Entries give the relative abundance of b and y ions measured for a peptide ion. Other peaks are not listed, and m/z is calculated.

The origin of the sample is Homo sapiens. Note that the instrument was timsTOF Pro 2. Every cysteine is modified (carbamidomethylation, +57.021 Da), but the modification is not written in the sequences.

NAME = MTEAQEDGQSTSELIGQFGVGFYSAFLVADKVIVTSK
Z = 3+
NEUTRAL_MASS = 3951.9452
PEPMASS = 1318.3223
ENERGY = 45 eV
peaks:
433.175|0.661 b4,
547.345|0.548 y5,
561.234|0.823 b5,
690.276|0.645 b6,
774.508|1.000 y7,
894.501|0.839 y16++,
1167.131|0.952 y22++,
1319.793|0.177 y12,
1388.252|0.339 y26++,
1438.776|0.210 y27++,
1482.292|0.177 y28++,
1546.321|0.339 y29++,
1574.832|0.774 y30++

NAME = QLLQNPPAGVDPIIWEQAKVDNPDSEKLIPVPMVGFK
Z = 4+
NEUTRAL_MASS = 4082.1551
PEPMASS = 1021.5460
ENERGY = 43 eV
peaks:
355.234|0.531 b3,
483.293|0.245 b4,
581.312|0.204 y5,
597.336|0.204 b5,
678.364|0.490 y6,
874.486|0.510 y8,
943.490|0.531 y17++,
1100.654|0.326 y10,
1314.181|0.959 y23++,
1370.723|1.000 y24++,
1428.214|0.449 b26++,
1475.791|0.714 y26++,
1533.304|0.551 y27++

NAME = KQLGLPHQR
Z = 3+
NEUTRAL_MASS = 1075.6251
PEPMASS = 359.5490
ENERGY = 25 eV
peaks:
220.622|0.571 y3++,
257.161|0.105 b2,
269.148|0.362 y4++,
303.178|0.552 y2,
370.245|0.333 b3,
427.266|0.295 b4,
440.236|0.695 y3,
537.289|1.000 y4,
707.395|0.495 y6